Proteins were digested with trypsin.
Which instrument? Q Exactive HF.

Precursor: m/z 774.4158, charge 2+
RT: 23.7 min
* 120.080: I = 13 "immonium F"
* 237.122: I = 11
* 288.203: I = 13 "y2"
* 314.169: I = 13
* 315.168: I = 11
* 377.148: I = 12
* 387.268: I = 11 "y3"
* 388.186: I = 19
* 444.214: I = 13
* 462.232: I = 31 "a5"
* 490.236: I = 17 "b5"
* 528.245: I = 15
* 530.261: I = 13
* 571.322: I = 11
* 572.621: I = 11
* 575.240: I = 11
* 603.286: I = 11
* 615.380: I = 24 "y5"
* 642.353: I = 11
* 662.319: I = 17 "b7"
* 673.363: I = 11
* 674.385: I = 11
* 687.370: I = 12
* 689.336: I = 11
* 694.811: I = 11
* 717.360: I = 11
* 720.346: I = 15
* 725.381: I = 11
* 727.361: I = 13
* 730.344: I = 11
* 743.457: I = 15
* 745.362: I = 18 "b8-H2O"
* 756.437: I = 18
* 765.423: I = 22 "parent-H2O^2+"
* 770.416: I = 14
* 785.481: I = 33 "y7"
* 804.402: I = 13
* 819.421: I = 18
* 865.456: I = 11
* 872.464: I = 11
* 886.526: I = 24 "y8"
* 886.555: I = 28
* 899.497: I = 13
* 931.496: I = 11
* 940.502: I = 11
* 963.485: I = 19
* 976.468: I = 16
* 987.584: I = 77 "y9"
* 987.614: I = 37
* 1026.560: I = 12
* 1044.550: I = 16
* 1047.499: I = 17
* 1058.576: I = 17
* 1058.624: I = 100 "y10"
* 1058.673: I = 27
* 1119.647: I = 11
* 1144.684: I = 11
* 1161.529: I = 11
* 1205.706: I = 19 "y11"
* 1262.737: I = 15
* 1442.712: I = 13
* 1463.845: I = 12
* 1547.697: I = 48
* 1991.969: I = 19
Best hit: GLDGFATTGLDLVLR [0.90]
PTMs: none
Formula: C69H114N18O22
Calculated monoisotopic mass: 1546.8355 Da
Bond coverage: 8 of 14
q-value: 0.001
Neutral mass: 1546.817 Da